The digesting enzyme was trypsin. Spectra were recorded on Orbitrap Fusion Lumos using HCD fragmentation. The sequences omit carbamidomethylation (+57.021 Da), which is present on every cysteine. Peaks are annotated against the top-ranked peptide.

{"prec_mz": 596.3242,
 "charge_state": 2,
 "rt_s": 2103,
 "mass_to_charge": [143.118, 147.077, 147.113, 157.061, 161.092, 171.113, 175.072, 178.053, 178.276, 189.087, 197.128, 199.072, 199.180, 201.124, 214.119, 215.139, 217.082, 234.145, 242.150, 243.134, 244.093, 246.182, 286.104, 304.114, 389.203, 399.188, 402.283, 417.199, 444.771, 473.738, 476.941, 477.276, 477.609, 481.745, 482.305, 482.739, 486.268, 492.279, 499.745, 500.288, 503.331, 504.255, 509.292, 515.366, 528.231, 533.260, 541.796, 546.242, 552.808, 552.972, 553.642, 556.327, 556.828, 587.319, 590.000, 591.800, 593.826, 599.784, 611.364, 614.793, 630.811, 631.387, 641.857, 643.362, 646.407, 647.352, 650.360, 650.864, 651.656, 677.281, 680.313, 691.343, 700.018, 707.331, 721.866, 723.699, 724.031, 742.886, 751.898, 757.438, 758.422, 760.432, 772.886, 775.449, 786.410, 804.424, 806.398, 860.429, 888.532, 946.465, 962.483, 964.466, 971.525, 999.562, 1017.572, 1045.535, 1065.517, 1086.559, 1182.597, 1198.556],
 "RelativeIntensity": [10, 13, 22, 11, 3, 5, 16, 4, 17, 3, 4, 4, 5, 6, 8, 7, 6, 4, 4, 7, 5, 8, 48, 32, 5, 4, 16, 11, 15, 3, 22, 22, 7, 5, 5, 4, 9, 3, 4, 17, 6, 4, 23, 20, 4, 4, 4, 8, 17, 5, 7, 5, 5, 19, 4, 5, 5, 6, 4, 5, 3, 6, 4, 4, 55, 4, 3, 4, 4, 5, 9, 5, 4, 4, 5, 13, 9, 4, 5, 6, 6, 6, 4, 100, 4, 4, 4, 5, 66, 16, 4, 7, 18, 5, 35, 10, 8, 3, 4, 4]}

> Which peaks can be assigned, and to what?
- 147.11: y1 +K
- 246.18: y2 +V
- 402.28: y3 +R
- 515.37: y4 +L
- 646.41: y5 +M
- 775.45: y6 +E
- 888.53: y7 +L
- 444.77: y7^2+
- 1017.57: y8 +E
- 509.29: y8^2+
- 552.81: y9^2+ +S
- 175.07: b2 +SS
- 304.11: b3 +E
- 417.20: b4 +L
- 546.24: b5 +E
- 677.28: b6 +M
- 946.47: b8 +LR
- 473.74: b8^2+
- 1045.54: b9 +V
- 757.44: y6-H2O
- 758.42: y6-NH3
- 999.56: y8-H2O
- 500.29: y8-H2O^2+
- 157.06: b2-H2O
- 286.10: b3-H2O
- 399.19: b4-H2O
- 528.23: b5-H2O
- 147.08: a2
- 389.20: a4
- 587.32: parent-H2O^2+
- 189.09: internal SE-CO
- 199.07: internal SE-H2O
- 215.14: internal EL-CO
- 217.08: internal SE
- 243.13: internal EL

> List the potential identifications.
1. SSELEMLRVK (prob. 99%)

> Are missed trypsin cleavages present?
Total missed: 1 (after R8).

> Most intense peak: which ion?
mz=775.449; ion=y6; description=the last 6 residues (EMLRVK), charge 1+